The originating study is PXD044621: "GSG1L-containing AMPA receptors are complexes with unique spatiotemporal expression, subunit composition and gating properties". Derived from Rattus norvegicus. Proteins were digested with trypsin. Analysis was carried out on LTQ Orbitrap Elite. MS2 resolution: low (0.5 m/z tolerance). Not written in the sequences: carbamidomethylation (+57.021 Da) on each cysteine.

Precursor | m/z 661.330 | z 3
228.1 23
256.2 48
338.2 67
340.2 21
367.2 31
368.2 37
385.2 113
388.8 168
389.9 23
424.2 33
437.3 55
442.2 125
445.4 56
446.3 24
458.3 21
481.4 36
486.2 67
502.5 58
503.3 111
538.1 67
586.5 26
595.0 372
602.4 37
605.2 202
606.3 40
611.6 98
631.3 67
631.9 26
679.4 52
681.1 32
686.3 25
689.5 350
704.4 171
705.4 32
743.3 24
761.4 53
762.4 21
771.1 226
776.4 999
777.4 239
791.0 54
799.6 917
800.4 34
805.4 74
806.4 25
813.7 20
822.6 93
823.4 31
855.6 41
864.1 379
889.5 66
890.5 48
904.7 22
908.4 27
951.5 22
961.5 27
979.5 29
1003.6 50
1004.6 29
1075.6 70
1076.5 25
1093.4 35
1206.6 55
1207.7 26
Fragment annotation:
mz,ion
338.2,y2
437.3,y3
679.4,y5
340.2,y5++
776.4,y6
388.8,y6++
889.5,y7
1003.6,y8
502.5,y8++
611.6,y10++
689.5,y12++
771.1,y13++
799.6,y14++
864.1,y15++
256.2,b2
385.2,b3
442.2,b4
605.2,b5
704.4,b6
761.4,b7
908.4,b8
979.5,b9
1093.4,b10
1206.6,b11
367.2,b3-H2O
368.2,b3-NH3
424.2,b4-H2O
743.3,b7-H2O
961.5,b9-H2O
595.0,b11-H2O++
228.1,a2
606.3,b5 M+1
705.4,b6 M+1
762.4,b7 M+1
777.4,y6 M+1
890.5,y7 M+1
1004.6,y8 M+1
1207.7,b11 M+1
Top hit: (+27.99)-NLEGYVGFANLPNQVYR
ID confidence: 85%
Close rivals: other (prob. 15%)
Calculated mass: 1980.9694 Da | Backbone bonds with an ion: 13 of 16 | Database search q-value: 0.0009 | Neutral mass: 1980.968 Da | Residues the ladder does not order: N1-L2, N13-Q14, Y16-R17